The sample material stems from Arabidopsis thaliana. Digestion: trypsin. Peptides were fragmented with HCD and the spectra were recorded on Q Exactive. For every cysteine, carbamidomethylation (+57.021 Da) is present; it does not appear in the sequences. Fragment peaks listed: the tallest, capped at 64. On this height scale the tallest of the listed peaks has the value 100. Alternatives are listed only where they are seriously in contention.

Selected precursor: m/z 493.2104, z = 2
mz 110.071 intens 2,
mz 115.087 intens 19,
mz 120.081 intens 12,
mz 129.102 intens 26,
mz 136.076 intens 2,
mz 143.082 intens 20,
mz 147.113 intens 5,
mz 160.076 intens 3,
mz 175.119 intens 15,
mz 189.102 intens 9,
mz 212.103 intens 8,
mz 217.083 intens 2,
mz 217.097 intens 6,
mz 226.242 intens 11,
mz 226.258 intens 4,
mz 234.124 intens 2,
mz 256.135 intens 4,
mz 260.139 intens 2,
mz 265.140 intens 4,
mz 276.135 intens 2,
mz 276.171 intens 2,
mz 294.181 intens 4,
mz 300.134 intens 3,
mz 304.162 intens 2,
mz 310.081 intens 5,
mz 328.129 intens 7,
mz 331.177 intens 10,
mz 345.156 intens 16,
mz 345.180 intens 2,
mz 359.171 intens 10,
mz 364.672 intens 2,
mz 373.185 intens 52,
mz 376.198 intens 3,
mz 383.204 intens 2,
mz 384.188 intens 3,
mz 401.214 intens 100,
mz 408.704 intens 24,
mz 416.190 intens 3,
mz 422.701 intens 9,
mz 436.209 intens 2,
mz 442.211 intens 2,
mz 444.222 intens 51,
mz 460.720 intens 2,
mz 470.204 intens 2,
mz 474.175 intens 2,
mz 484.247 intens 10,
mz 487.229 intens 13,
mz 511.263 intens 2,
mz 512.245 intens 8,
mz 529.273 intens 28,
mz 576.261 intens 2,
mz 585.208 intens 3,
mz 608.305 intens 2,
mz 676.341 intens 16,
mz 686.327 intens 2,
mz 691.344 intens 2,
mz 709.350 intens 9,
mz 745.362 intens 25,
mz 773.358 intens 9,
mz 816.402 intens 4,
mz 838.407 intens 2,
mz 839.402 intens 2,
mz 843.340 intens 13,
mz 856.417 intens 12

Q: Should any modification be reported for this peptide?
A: Yes. Modification(s): phosphorylation on S3.

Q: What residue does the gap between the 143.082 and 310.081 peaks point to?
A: Gap 166.999: serine (S) with phosphorylation, residue mass 166.998.

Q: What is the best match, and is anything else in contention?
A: AAS[+79.9663]FQPER
Posterior probability: 0.99
Competing matches: n/a

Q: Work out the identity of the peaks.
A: 115.087 = a2, 120.081 = imm(F), 143.082 = b2, 175.119 = y1, 212.103 = b3-H3PO4, 256.135 = y4-H2O 2+, 265.140 = y4 2+, 276.135 = int(FQ), 304.162 = y2, 310.081 = b3, 359.171 = b4-H3PO4, 373.185 = y6-H3PO4 2+, 383.204 = y3-H2O, 384.188 = y3-NH3, 401.214 = y3, 408.704 = y7-H3PO4 2+, 444.222 = precursor-H3PO4 2+, 487.229 = b5-H3PO4, 511.263 = y4-H2O, 512.245 = y4-NH3, 529.273 = y4, 585.208 = b5, 676.341 = y5, 745.362 = y6-H3PO4, 816.402 = y7-H3PO4, 843.340 = y6

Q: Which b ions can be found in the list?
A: b2, b3 and b5.

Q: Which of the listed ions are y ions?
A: y1, y2, y3, y4, y5 and y6.

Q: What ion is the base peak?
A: What appears at m/z 401.214 is y3, namely the last 3 residues (PER), charge 1+.